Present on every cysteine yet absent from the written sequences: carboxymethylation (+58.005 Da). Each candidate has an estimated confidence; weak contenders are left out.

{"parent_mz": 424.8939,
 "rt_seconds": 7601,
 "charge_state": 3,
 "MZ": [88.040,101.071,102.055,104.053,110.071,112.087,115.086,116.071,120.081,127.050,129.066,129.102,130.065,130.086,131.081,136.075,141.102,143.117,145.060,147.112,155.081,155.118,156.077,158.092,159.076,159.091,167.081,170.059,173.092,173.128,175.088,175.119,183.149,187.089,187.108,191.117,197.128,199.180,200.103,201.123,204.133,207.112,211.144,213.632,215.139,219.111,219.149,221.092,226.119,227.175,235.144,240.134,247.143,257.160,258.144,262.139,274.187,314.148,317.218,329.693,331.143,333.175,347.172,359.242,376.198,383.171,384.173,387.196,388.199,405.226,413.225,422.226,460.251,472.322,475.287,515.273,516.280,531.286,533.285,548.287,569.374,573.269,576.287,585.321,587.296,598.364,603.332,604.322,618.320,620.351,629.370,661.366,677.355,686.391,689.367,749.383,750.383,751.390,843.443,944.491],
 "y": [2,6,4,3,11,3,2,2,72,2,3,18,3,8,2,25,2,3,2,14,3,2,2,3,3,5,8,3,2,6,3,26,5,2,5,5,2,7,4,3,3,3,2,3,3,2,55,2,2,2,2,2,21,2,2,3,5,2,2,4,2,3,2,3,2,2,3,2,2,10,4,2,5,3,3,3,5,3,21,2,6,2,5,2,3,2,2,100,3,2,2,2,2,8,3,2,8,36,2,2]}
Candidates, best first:
1. AGSITGPLYTHR (favoured)
Precursor neutral mass: 1271.660 Da
Assignments:
101.071 a2
110.071 H immonium
112.087 R-NH3 immonium
129.066 b2
136.075 Y immonium
158.092 y1-NH3
175.119 y1
413.225 y3
422.226 y7^2
576.287 y4
689.367 y5
843.443 y7
944.491 y8

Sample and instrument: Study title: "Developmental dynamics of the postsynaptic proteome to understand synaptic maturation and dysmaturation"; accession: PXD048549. The study covers Callithrix jacchus and Mus musculus. The sample: health: normal; time: adult; extract: postsynaptic density fraction. Digestion enzyme: trypsin. Setup: Q Exactive HF-X, HCD.